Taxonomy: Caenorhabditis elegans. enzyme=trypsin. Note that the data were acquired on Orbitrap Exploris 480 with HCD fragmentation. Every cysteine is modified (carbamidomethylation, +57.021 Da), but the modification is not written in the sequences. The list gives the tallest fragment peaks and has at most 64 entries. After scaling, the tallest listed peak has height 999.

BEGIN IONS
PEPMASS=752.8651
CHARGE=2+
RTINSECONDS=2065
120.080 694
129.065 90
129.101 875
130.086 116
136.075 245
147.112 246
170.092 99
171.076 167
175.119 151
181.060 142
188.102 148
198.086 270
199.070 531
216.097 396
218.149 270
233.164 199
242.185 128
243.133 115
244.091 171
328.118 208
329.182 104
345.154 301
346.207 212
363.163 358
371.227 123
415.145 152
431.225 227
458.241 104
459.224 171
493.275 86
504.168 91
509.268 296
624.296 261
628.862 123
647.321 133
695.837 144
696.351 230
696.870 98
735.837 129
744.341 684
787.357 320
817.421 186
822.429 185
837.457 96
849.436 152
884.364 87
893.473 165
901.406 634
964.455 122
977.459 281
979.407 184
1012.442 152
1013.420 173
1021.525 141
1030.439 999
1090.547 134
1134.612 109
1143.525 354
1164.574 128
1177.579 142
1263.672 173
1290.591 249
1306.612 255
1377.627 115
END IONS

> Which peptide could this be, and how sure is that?
1. NPESLDHFVQYR (99%)

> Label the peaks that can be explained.
ion	m/z
F immonium	120.080
p-NH3²⁺	744.341
Y immonium	136.075
y(6)	849.436
y(1)	175.119
y(11)²⁺	695.837
y(10)²⁺	647.321
y(9)	1164.574
y(7)	964.455

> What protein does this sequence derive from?
Acetoacetyl-CoA synthetase (sur-5, Q21166), residues 688 to 699.

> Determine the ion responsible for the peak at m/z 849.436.
mz=849.436; ion=y(6); description=the last 6 residues (HFVQYR), charge 1+

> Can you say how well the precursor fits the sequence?
Error in ppm: +3.3 (calculated m/z 752.8626).